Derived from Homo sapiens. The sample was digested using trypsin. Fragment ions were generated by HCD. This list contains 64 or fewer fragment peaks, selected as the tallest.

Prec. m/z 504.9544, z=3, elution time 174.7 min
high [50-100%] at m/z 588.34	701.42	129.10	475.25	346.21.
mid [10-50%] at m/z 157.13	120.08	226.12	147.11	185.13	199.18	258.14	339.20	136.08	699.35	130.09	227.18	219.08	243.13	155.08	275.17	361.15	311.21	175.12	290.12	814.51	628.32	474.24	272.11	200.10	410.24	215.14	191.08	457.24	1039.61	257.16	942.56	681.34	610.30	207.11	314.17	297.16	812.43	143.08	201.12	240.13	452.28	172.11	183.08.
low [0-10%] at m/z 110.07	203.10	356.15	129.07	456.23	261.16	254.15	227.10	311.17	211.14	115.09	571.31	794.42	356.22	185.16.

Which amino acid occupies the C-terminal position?
Lysine (K)

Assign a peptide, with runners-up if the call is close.
1) IASMAPGALLLEAQK [99%]

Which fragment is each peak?
147.11 y1; 275.17 y2; 346.21 y3; 475.25 y4; 588.34 y5; 701.42 y6; 814.51 y7; 942.56 y9; 1039.61 y10; 185.13 b2; 474.24 b5; 628.32 b7; 699.35 b8; 812.43 b9; 129.10 y1-H2O; 130.09 y1-NH3; 257.16 y2-H2O; 258.14 y2-NH3; 457.24 y4-H2O; 571.31 y5-NH3; 254.15 b3-H2O; 456.23 b5-H2O; 610.30 b7-H2O; 681.34 b8-H2O; 794.42 b9-H2O; 157.13 a2; 129.07 internal-GA; 155.08 internal-PG; 172.11 internal-AQ-CO; 191.08 internal-SM-CO; 199.18 internal-LL-CO; 200.10 internal-AQ; 215.14 internal-LE-CO; 219.08 internal-SM; 226.12 internal-APG; 227.18 internal-LL; 243.13 internal-LE; 272.11 internal-ASM-H2O; 290.12 internal-ASM; 297.16 internal-APGA; 314.17 internal-LEA; 339.20 internal-PGAL; 356.22 internal-LLE; 361.15 internal-ASMA; 452.28 internal-PGALL

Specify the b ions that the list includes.
b2, b5, b7, b8 and b9.

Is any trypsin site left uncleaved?
Zero missed sites.

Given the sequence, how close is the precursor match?
Error +2.1 ppm vs. calculated m/z 504.9533.

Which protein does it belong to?
Vacuolar protein sorting-associated protein 16 homolog (VPS16, Q9H269), residues 340 to 354.